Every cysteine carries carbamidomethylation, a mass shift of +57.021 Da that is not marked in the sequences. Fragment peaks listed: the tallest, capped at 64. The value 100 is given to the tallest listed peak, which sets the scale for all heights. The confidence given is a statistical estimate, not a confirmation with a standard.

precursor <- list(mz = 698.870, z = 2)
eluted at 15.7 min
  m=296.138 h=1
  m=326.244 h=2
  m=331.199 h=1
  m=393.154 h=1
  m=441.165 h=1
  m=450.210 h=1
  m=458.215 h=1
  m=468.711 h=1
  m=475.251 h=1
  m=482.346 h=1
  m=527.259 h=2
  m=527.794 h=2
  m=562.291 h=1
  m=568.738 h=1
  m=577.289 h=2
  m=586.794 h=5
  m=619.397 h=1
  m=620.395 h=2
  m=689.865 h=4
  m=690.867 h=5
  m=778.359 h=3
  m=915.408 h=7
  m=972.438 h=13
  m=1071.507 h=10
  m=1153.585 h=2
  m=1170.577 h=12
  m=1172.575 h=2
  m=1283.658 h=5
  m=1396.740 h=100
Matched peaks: 296.138 (internal GHT), 326.244 (b(3)), 331.199 (y(3)), 458.215 (y(9) 2+), 475.251 (y(5)), 619.397 (b(6)), 689.865 (prec-H2O 2+), 778.359 (y(8)), 915.408 (y(9)), 972.438 (y(10)), 1071.507 (y(11)), 1153.585 (b(12)), 1170.577 (y(12)), 1283.658 (y(13)), 1396.740 (prec)
Ranked matches:
- IIVVGHTDSSGSPK, 0.75
- other, 0.25
Neutral mass: 1395.725 Da

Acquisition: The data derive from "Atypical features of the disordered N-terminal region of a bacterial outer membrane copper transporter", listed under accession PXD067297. Species of origin: Caulobacter vibrioides NA1000. Experimental condition: strain: NA1000; medium: PYE. Proteolysis: trypsin. Measurements were performed with timsTOF Pro as the instrument.